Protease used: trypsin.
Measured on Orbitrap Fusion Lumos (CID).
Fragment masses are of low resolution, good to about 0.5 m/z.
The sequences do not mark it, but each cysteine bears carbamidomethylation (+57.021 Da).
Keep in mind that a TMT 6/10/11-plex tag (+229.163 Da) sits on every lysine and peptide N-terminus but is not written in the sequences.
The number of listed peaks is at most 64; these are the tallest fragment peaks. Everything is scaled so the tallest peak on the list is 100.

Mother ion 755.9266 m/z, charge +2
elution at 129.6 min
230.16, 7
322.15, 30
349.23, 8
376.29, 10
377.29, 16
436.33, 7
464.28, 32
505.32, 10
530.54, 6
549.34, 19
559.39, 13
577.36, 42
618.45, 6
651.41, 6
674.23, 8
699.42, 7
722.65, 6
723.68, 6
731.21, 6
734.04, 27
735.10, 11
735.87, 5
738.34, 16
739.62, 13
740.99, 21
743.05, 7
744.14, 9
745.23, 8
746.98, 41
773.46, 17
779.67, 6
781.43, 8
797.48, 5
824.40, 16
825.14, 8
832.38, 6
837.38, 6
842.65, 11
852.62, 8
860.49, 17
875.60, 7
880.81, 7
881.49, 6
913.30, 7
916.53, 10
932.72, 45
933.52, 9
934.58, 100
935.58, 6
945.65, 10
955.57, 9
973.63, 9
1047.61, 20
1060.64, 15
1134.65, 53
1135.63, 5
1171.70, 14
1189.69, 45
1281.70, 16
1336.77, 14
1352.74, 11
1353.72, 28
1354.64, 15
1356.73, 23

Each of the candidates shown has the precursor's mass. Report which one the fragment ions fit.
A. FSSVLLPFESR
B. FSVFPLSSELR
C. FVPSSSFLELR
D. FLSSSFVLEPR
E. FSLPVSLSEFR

E (FSLPVSLSEFR).

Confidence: confident, 99%
Assignments: 322.15 [y2], 349.23 [a1], 377.29 [b1], 436.33 [a2], 464.28 [b2], 549.34 [a3], 559.39 [b3-H2O], 577.36 [b3], 651.41 [y5], 738.34 [y6], 746.98 [p-H2O^2], 773.46 [b5], 837.38 [y7], 860.49 [b6], 916.53 [y8-H2O], 934.58 [y8], 935.58 [y8 iso1], 945.65 [a7], 955.57 [b7-H2O], 973.63 [b7], 1047.61 [y9], 1060.64 [b8], 1134.65 [y10], 1135.63 [y10 iso1], 1171.70 [b9-H2O], 1189.69 [b9], 1336.77 [b10]